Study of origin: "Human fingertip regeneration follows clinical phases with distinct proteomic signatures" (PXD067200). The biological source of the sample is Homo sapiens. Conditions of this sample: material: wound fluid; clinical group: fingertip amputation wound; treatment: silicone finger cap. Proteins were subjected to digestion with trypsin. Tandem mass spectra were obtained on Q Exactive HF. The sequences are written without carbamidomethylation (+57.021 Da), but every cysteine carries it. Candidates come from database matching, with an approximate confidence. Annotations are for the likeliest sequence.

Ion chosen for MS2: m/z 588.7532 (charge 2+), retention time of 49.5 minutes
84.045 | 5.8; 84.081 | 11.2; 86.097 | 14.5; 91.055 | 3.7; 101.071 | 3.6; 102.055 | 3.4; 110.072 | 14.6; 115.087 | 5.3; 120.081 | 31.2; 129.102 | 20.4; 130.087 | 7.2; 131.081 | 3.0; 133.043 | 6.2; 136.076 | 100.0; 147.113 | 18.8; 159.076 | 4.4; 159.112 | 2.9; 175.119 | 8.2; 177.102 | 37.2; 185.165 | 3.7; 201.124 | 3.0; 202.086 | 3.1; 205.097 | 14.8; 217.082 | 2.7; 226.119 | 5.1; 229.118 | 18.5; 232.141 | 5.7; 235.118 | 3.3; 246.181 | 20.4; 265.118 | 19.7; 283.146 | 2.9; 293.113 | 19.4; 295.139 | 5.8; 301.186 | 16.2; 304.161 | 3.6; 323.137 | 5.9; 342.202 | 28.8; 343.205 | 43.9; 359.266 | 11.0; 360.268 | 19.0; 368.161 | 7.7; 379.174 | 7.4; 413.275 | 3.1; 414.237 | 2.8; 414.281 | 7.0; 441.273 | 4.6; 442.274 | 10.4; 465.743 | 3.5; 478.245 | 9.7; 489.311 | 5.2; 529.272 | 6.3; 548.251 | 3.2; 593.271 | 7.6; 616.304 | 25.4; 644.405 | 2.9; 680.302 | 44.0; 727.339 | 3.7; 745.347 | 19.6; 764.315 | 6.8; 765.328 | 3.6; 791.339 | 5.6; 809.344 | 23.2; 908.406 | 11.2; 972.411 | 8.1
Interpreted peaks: 175.119 -> y1, 232.141 -> y2, 379.174 -> y3, 478.245 -> y4, 593.271 -> y5, 680.302 -> y6, 809.344 -> y7, 972.411 -> y8, 205.097 -> b2, 368.161 -> b3, 529.272 -> y5-64, 616.304 -> y6-64, 745.347 -> y7-64, 791.339 -> y7-18, 908.406 -> y8-64, 177.102 -> a2, 84.045 -> imm. E-18, 102.055 -> imm. E, 120.081 -> imm. F, 136.076 -> imm. Y
Proposed sequence: GFYESDVM[Oxidation]GR (confidence 0.99)
Molecular formula: C50H73N13O18S | Monoisotopic mass: 1175.4917 Da | Mass error: +0.1 ppm | Cleavages seen: 8 of 9 | Termini: one end was not made by the enzyme | Order taken from the database: G1-F2